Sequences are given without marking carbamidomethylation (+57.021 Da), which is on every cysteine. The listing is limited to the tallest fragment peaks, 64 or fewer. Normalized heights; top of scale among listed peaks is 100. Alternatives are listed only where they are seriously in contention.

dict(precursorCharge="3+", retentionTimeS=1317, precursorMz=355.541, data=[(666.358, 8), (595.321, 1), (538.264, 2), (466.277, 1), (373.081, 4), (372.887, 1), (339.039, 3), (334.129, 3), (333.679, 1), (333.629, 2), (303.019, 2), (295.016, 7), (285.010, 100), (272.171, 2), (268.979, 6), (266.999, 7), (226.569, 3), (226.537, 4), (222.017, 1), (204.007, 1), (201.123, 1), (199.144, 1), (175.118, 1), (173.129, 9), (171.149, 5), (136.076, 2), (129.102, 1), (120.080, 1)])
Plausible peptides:
#1 VVSIAEYRK: 90%
Chemical formula: C48H81N13O14
Monoisotopic mass: 1063.6026 Da
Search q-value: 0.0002
Peak labels:
- y1-H2O+, 129.10
- Imm-Y, 136.08
- a2+, 171.15
- b2+, 199.14
- y5++, 333.68
- y3+, 466.28
- y4+, 595.32
- y5+, 666.36

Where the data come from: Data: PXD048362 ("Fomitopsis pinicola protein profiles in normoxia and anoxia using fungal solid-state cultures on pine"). Species: Fomitopsis pinicola. Protease: trypsin. Spectrometer: Orbitrap Exploris 480.